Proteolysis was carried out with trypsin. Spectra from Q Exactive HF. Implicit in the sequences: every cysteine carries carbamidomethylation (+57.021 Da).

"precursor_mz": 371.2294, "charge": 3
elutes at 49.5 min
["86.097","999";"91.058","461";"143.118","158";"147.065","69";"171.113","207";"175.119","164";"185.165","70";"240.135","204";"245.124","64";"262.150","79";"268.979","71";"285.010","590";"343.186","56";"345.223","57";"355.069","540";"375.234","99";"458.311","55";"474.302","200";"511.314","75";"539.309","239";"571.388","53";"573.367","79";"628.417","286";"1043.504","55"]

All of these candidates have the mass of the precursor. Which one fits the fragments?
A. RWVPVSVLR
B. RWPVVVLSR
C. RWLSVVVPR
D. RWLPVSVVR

B, RWPVVVLSR.

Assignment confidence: firm, 99%
Fragment assignments: 175.119 y1, 262.150 y2, 375.234 y3, 474.302 y4, 573.367 y5, 343.186 b2, 539.309 b4, 245.124 y2-17, 511.314 a4, 86.097 imm. L/I